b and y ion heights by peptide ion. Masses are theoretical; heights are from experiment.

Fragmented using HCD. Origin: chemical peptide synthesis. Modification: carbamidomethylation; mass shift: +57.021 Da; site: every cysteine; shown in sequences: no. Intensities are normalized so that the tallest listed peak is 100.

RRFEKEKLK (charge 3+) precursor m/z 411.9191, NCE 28
147.1128	42 = y1
260.1969	12 = y2
359.2114	8 = b5++
423.7327	12 = b6++
487.7802	77 = b7++
544.3222	100 = b8++

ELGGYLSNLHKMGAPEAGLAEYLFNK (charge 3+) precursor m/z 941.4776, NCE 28
147.1128	16 = y1
243.1339	20 = b2
261.1557	30 = y2
261.1577	30 = y4++
408.2242	32 = y3
520.2402	20 = b5
676.3483	100 = y12++
684.3715	25 = y5
700.8532	16 = b13++
736.3718	30 = b14++
813.4141	23 = y6
869.9453	23 = y16++
884.4512	44 = y7
884.9380	28 = b17++
913.4487	37 = b18++
1054.5568	48 = y9
1084.5422	20 = b10
1095.5542	58 = y20++
1125.5939	35 = y10
1152.0963	37 = y21++
1290.6494	55 = y24++
1351.6892	75 = y12
1479.7478	26 = y14

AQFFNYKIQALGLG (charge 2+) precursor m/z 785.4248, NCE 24
189.1234	22 = y2
200.1030	100 = b2
246.1448	26 = y3
347.1714	49 = b3
359.2289	20 = y4
430.2660	14 = y5
494.2398	11 = b4
506.7662	1 = b8++
558.3246	8 = y6
570.7955	11 = b9++
606.3140	34 = b10++
608.2827	11 = b5
662.8561	25 = b11++
671.4086	4 = y7
685.8770	6 = y12++
691.3668	76 = b12++
747.9088	30 = b13++
749.9062	2 = y13++
771.3461	28 = b6
799.5036	18 = y8
899.4410	5 = b7
962.5670	17 = y9
1012.5251	19 = b8
1076.6099	25 = y10
1140.5836	20 = b9
1211.6207	25 = b10
1223.6783	27 = y11
1324.7048	20 = b11
1370.7467	32 = y12
1381.7263	22 = b12